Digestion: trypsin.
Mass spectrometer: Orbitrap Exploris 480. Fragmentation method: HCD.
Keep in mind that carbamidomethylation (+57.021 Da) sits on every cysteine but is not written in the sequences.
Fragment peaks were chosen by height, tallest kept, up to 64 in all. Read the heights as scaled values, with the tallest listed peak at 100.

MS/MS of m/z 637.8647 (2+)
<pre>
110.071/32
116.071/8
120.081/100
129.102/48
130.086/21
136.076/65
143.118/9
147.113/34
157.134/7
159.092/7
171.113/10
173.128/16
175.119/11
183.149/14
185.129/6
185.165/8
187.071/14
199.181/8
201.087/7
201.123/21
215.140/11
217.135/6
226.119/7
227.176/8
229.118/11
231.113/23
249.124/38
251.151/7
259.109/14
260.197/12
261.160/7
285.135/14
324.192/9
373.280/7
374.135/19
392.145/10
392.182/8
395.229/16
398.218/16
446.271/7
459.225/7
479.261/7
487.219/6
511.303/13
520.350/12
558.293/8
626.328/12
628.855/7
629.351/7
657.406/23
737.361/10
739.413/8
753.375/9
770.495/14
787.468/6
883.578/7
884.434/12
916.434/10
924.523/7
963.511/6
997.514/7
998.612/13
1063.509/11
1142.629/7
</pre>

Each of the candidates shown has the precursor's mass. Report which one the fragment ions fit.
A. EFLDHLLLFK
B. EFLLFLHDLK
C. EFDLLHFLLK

C fits best. Ion types: b and y; matched: 4 for A, 3 for B and 9 for C.

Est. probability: 90%
Peak identities: 120.081 [immonium F], 129.102 [y1-H2O], 249.124 [a2], 147.113 [y1], 110.071 [immonium H], 657.406 [y5], 201.123 [int DL-CO], 130.086 [y1-NH3], 374.135 [b3-H2O], 398.218 [int LHF], 770.495 [y6], 285.135 [int HF], 259.109 [b2-H2O], 511.303 [int LLHF], 998.612 [y8], 260.197 [y2], 520.350 [y4], 884.434 [b7-H2O], 229.118 [int DL], 737.361 [b6-H2O], 392.145 [b3], 227.176 [int LL], 199.181 [int LL-CO], 883.578 [y7], 251.151 [int LH], 479.261 [int DLLH], 629.351 [prec-NH3^2], 997.514 [b8-H2O], 373.280 [y3], 628.855 [prec-H2O^2], 261.160 [int FL], 487.219 [b4-H2O]